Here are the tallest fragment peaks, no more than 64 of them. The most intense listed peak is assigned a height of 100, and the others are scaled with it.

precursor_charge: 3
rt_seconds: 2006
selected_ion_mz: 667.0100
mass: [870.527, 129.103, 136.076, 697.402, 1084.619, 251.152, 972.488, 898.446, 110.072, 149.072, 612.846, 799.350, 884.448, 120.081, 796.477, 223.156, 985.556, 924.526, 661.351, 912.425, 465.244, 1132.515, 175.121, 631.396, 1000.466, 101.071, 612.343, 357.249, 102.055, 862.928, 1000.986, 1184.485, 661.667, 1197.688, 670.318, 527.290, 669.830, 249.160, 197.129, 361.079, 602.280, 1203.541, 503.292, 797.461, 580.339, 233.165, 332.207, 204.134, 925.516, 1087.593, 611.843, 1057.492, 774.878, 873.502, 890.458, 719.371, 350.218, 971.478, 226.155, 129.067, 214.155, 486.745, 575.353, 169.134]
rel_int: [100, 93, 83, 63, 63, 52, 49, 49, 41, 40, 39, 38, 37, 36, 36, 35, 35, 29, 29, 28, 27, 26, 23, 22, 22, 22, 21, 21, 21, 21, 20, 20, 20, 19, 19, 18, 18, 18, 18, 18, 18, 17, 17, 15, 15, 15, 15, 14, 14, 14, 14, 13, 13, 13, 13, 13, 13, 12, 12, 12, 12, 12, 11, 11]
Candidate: RLQELGVAGYLEQMGGAKG with a sodium ion in place of a proton (+21.982 Da) (unlocalised)
Confidence in the match: 0.90
Protein match: N5-carboxyaminoimidazole ribonucleotide mutase (purE, A0A1M6IVV6) | Residues: 159-177
Labelled peaks: 136.08 = imm(Y), 697.40 = b6, 898.45 = b17++, 799.35 = y8, 796.48 = b7, 924.53 = b9, 912.43 = y9, 1132.52 = y11, 101.07 = imm(Q), 102.06 = imm(E), 862.93 = b16++, 527.29 = b4, 602.28 = y12++, 1203.54 = y12, 204.13 = y2, 1087.59 = b10, 1057.49 = y10-H2O

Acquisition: Organism of origin: Desulfofundulus sp. TPOSR. Sample details: strain: TPOSR (DSM 110707); genome: GCF_011393055.1; material: cells; treatment: lactate (20 mM) as electron donor; time: mid-exponential phase. Proteolysis was carried out with trypsin. Data were collected with HCD fragmentation on Orbitrap Exploris 480.